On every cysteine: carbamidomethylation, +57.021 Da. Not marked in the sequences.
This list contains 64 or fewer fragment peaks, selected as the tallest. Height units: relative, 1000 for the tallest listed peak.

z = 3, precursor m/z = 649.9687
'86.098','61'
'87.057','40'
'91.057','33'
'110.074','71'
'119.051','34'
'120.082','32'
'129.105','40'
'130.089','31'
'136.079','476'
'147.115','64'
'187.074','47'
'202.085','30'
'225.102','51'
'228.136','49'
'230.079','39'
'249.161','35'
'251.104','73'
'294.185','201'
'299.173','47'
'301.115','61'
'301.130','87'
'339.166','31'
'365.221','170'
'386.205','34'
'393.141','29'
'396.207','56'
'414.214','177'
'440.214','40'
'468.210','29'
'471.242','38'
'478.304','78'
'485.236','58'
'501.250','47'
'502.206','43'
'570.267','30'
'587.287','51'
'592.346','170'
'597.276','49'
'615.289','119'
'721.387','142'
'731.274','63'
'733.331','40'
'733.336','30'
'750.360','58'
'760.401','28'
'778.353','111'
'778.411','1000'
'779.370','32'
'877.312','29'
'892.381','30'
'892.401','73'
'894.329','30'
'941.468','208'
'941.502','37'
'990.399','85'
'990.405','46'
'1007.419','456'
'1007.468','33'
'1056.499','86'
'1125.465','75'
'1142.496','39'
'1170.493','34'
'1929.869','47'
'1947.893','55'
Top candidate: LYHSNYNDYGENLAFK, almost certain, 99%
Modifications: none
Formula: C89H122N22O28
Theoretical neutral mass: 1946.8799 Da
Backbone bonds with an ion: 13 of 15
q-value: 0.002
Organism: Schistosoma haematobium
Neutral mass: 1946.884 Da
Stretches of unproven order: L1-H3
Fragment annotation:
y1 147.115
y2 294.185
y3 365.221
y4 478.304
y5 592.346
y6 721.387
y7 778.411
y8 941.468
y8++ 471.242
y9 1056.499
b3 414.214
b4 501.250
b5 615.289
b6 778.353
b7 892.401
b8 1007.419
b9 1170.493
y7-H2O 760.401
b3-H2O 396.207
b5-H2O 597.276
b8-NH3 990.399
b15-H2O++ 892.381
a2 249.161
a6 750.360
a9 1142.496
p 1947.893
int SN 202.085
int NL 228.136
int ND 230.079
int NLA 299.173
int GEN 301.115
int YH 301.130
int YND 393.141
int YHSN 502.206
immonium L/I 86.098
immonium H 110.074
immonium F 120.082
immonium Y 136.079

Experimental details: The biological source of the sample is Schistosoma haematobium. The sample: run type: fraction series; strain: Egyptian strain; extract: OFFGEL fraction, trypsin digest; fraction: 8. Proteins were digested with trypsin. The instrument used was TripleTOF 5600.